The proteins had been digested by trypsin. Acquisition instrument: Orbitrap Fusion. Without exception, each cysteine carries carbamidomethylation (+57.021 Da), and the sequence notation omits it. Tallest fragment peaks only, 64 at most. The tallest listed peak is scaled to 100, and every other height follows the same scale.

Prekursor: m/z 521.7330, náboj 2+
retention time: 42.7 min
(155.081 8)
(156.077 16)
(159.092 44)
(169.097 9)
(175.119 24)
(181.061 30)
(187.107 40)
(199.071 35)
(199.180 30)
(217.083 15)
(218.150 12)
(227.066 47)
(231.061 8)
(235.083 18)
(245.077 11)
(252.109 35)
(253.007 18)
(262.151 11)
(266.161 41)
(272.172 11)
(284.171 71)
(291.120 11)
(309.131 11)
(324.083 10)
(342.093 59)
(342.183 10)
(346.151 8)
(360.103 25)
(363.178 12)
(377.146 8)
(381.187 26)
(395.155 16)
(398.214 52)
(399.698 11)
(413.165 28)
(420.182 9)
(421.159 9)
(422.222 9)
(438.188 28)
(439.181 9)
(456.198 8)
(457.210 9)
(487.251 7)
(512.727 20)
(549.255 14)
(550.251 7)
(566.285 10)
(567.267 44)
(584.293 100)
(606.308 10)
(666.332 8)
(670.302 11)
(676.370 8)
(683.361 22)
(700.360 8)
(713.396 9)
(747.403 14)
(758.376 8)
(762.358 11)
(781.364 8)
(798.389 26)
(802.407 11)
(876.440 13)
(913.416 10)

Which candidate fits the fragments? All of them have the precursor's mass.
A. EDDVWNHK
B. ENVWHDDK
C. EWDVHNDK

(A)
Matches (b and y ions) = 11 for A, 2 for B and 2 for C.

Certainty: 99%
Peak identities:
  159.092 immonium W
  217.083 a2
  227.066 b2-H2O
  231.061 int DD
  245.077 b2
  252.109 int NH
  266.161 y2-H2O
  284.171 y2
  342.093 b3-H2O
  342.183 y5++
  360.103 b3
  381.187 y3-NH3
  398.214 y3
  399.698 y6++
  438.188 int WNH
  457.210 y7++
  512.727 p-H2O++
  566.285 y4-H2O
  567.267 y4-NH3
  584.293 y4
  666.332 y5-NH3
  683.361 y5
  781.364 y6-NH3
  798.389 y6
  913.416 y7